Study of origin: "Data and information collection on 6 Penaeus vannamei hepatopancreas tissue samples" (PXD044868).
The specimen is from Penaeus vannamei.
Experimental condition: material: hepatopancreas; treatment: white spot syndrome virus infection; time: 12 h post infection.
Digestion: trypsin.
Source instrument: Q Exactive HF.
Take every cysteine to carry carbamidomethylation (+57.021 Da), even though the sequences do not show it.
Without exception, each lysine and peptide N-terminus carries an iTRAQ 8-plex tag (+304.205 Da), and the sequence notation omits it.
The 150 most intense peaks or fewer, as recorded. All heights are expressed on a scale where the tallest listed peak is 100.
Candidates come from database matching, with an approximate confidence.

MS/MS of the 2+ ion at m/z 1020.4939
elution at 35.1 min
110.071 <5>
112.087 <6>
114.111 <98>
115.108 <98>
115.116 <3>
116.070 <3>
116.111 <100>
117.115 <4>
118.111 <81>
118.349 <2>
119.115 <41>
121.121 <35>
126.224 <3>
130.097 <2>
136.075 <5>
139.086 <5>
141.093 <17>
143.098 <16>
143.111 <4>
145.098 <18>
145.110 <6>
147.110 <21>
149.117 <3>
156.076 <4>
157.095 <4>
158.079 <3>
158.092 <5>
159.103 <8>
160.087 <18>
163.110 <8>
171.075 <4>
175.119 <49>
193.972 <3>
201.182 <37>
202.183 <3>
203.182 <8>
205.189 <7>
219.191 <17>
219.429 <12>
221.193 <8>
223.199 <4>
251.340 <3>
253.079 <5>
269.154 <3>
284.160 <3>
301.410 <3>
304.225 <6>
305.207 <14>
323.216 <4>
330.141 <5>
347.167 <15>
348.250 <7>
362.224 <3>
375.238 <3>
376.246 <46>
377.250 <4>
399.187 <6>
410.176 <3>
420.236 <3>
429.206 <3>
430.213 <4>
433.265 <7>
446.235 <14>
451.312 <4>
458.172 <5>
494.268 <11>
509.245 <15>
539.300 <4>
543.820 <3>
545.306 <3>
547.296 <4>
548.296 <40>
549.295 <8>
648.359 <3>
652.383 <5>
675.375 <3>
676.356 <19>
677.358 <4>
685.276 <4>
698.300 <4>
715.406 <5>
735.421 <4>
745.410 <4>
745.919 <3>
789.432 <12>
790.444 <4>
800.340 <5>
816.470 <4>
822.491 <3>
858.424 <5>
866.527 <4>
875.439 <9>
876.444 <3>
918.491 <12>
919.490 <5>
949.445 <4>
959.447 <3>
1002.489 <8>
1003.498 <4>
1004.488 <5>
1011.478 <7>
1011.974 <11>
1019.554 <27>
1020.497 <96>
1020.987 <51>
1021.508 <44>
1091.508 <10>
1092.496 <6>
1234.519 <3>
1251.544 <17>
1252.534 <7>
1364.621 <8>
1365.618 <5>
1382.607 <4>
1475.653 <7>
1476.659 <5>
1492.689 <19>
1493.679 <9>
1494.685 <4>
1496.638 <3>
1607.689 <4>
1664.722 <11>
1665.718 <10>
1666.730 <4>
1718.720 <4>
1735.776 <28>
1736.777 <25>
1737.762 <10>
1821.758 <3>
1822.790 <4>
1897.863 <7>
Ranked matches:
- AGDQICSECGLVVGDR, 99%
Modifications: only the fixed ones | Chemical formula: C75[13C]7H138N25[15N]O30S2 | Theoretical neutral mass: 2038.9719 Da | Precursor error: +0.7 ppm | Share of listed intensity explained: 59% | From protein: Transcription initiation factor IIB (C7M84_024014, A0A3R7QY46) | Residues: 26-41 | Observed mass: 2038.973 Da | Residues the ladder does not order: G14-D15
Matched peaks:
175.119,y1
347.167,y3
446.235,y4
545.306,y5
715.406,y7
875.439,y8
1004.488,y9
1091.508,y10
1251.544,y11
1364.621,y12
1492.689,y13
1607.689,y14
1664.722,y15
376.246,b1
433.265,b2
548.296,b3
676.356,b4
789.432,b5
1382.607,b10
158.092,y1-NH3
330.141,y3-NH3
429.206,y4-NH3
858.424,y8-NH3
1234.519,y11-NH3
1475.653,y13-NH3
348.250,a1
648.359,a4
1011.478,precursor-H2O(2+)
1011.974,precursor-NH3(2+)
1020.497,precursor(2+)
157.095,VG internal
430.213,CGLV internal
112.087,immonium R-NH3
114.111,tag reporter
115.108,tag reporter
115.116,tag reporter
116.111,tag reporter
117.115,tag reporter
118.111,tag reporter
119.115,tag reporter
121.121,tag reporter
377.250,b1 M+1
549.295,b3 M+1
677.358,b4 M+1
876.444,y8 M+1
1365.618,y12 M+1
1476.659,y13-NH3 M+1
1665.718,y15 M+1
1666.730,y15 M+2